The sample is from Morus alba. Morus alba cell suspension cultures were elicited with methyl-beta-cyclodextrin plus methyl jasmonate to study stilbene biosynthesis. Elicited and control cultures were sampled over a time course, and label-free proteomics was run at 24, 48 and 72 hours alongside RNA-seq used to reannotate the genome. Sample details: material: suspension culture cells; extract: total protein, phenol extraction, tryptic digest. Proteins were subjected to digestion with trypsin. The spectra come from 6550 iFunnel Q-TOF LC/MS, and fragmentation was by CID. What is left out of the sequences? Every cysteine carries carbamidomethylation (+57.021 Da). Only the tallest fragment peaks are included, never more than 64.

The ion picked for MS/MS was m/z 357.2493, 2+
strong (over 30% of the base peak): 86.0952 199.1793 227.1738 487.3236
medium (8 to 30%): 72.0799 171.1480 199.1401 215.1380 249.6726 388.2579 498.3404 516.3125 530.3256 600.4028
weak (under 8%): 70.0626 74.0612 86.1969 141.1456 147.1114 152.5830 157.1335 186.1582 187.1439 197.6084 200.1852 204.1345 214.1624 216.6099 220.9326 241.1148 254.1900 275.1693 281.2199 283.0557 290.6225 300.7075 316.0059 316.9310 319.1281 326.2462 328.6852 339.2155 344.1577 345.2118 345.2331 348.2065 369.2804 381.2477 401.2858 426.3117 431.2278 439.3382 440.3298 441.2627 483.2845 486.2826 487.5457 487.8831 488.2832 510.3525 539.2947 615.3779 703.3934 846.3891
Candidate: ILVLAGK [0.95]
Chemical formula: C34H64N8O8 | Calculated monoisotopic mass: 712.4847 Da | Error: -0.9 ppm | Explained intensity: 60% | Bonds covered: 6 of 6 | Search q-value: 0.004 | Protein match: CCT-theta (L484_025149, W9RAQ1) | Order not fixed by the main ion series: none
Labelled peaks: {"imm V": 72.0799, "imm L/I": 86.0952, "y1": 147.1114, "a2": 199.1793, "y2": 204.1345, "b2": 227.1738, "y3": 275.1693, "y6++": 300.7075, "b3": 326.2462, "y4": 388.2579, "y5": 487.3236, "y6": 600.4028}